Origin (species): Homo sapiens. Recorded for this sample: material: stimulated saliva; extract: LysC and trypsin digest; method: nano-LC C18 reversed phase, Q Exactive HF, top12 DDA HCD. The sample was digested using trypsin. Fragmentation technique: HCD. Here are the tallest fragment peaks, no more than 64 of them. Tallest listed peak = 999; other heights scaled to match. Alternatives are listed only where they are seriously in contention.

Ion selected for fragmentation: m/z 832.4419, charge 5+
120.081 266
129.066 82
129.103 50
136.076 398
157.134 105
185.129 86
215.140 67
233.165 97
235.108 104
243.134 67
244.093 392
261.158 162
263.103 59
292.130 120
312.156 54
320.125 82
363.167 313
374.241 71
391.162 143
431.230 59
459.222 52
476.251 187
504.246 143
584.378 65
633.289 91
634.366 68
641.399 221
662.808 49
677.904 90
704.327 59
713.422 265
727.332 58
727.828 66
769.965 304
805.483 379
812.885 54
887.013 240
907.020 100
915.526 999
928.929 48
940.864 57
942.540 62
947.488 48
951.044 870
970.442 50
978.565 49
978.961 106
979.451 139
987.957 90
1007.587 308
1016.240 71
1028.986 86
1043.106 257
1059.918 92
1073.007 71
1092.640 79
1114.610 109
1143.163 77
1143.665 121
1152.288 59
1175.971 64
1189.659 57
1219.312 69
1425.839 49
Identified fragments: 261.158 is y2 | 374.241 is y3 | 584.378 is y5 | 641.399 is y6 | 677.904 is y12++ | 1425.839 is y13 | 713.422 is y13++ | 769.965 is y14++ | 805.483 is y15++ | 887.013 is y16++ | 915.526 is y17++ | 951.044 is y18++ | 634.366 is y18+++ | 1007.587 is y19++ | 1043.106 is y20++ | 1092.640 is y21++ | 1143.163 is y22++ | 1016.240 is y28+++ | 1059.918 is y29+++ | 1152.288 is y31+++ | 1175.971 is y32+++ | 129.066 is b2 | 244.093 is b3 | 391.162 is b4 | 504.246 is b5 | 633.289 is b6 | 704.327 is b7 | 987.957 is b17++ | 1073.007 is b19++ | 129.103 is y1-H2O | 907.020 is y17-NH3++ | 942.540 is y18-NH3++ | 979.451 is b17-NH3++ | 1028.986 is b18-NH3++ | 363.167 is a4 | 476.251 is a5 | 157.134 is int(AI-CO) | 185.129 is int(AI) | 215.140 is int(LE-CO) | 235.108 is int(YA) | 243.134 is int(LE) | 263.103 is int(DF) | 292.130 is int(AGY) | 320.125 is int(GDF) | 120.081 is immonium F | 136.076 is immonium Y | 1143.665 is y22++ isotope
Peptide: AGDFLEANYMNLQRSYTVAIAGYALAQMGRLKGPLLNK
Confidence in the match: very strong, 99%
Also possible: none close
Mods: none; Chemical formula: C186H297N51O53S2; Precursor mass error: +4.3 ppm; Intensity explained: 88%; Bond coverage: 23 of 37; Protein: Complement C3 (C3, P01024); Residues: 1172-1209; Protein's organism: Homo sapiens; Observed mass: 4157.173 Da; Order not fixed by the main ion series: A1-G2, N8-Y9, N11-Y16, Q27-K32, P34-L35, N37-K38